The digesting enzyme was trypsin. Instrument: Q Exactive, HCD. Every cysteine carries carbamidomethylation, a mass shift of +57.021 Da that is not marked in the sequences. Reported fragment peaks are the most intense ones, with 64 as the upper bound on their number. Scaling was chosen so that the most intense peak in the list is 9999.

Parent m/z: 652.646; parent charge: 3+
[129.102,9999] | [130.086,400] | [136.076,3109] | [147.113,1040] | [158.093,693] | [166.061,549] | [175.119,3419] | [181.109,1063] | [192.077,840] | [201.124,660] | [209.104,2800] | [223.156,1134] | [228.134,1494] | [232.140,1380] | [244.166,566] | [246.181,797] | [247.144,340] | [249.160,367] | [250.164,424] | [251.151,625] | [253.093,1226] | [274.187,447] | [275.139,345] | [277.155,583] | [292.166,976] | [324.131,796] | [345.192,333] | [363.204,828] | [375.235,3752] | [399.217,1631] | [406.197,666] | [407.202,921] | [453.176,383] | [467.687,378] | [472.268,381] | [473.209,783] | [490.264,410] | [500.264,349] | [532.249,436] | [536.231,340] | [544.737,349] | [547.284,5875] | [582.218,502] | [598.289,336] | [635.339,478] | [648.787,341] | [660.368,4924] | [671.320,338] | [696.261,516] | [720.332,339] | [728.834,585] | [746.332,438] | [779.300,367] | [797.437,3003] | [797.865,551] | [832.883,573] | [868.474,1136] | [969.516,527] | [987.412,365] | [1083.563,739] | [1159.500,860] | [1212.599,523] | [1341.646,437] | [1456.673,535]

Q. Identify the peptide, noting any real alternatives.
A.
- YKAHDEENTAHIGDTVR, 98%

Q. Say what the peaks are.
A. 547.284 -> y5 | 660.368 -> y6 | 375.235 -> y3 | 175.119 -> y1 | 136.076 -> Y immonium | 797.437 -> y7 | 209.104 -> AH internal | 399.217 -> y7++ | 253.093 -> HD internal | 868.474 -> y8 | 223.156 -> HI-CO internal | 181.109 -> AH-CO internal | 292.166 -> b2 | 1159.500 -> b10 | 363.204 -> b3 | 324.131 -> AHD internal | 1083.563 -> y10 | 158.093 -> y1-NH3 | 201.124 -> TV internal | 251.151 -> HI internal | 728.834 -> y13++ | 832.883 -> y15++ | 1456.673 -> y13 | 969.516 -> y9 | 1212.599 -> y11 | 274.187 -> y2 | 1341.646 -> y12 | 490.264 -> y4 | 453.176 -> AHDE internal | 472.268 -> a4 | 987.412 -> b8 | 500.264 -> b4 | 544.737 -> b9++ | 275.139 -> b2-NH3 | 648.787 -> b11++ | 536.231 -> b9-NH3++ | 720.332 -> y13-NH3++ | 671.320 -> y12++ | 598.289 -> y11-NH3++ | 345.192 -> b3-H2O

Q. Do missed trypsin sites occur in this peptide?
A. 1, C-terminal to K2.

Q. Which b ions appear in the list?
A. b2, b3, b4, b8, b9, b10 and b11.

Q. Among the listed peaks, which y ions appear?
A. y1, y2, y3, y4, y5, y6, y7, y8, y9, y10, y11, y12, y13 and y15.

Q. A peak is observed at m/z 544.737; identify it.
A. For m/z 544.737, the assignment is b9++: the first 9 residues (YKAHDEENT), charge 2+.